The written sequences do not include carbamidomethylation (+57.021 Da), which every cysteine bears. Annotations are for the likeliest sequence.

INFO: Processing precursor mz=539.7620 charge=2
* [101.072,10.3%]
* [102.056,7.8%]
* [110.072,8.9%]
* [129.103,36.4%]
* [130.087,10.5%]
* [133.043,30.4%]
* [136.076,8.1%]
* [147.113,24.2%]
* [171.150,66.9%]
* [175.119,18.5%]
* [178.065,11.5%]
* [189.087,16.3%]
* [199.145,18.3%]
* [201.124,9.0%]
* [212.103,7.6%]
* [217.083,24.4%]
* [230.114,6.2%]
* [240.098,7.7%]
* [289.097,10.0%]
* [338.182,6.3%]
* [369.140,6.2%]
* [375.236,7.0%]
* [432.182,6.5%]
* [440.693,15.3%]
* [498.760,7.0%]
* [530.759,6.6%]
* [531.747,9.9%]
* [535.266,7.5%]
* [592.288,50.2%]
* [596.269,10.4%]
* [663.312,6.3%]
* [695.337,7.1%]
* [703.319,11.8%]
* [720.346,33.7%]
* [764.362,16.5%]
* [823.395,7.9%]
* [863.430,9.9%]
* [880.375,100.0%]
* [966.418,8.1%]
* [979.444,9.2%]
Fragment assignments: 101.072 Imm-Q | 133.043 Imm-C(cam) | 171.150 a2 | 175.119 y1 | 199.145 b2 | 201.124 internal SL | 289.097 internal CQ | 375.236 y3 | 432.182 y7-NH3++ | 440.693 y7++ | 530.759 prec-H2O++ | 535.266 y4 | 592.288 y5 | 703.319 y6-NH3 | 720.346 y6 | 880.375 y7 | 979.444 y8
Top hit: VVCQGCSLR
Conf.: 99%
Modifications: only the fixed ones
Error: +3.3 ppm
Matched intensity: 61%
Bond coverage: 7 of 8
From protein: RING-type E3 ubiquitin transferase (LOC116286329, A0A6P8GWN3)
Neutral mass: 1077.509 Da
Stretches of unproven order: S7-L8

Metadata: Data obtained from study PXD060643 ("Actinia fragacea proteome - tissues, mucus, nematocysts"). organism=Actinia fragacea. Sample conditions: extract: SDT buffer protein extract, trypsin digest. Proteins were cut into peptides with trypsin. Acquisition: HCD on Q Exactive HF.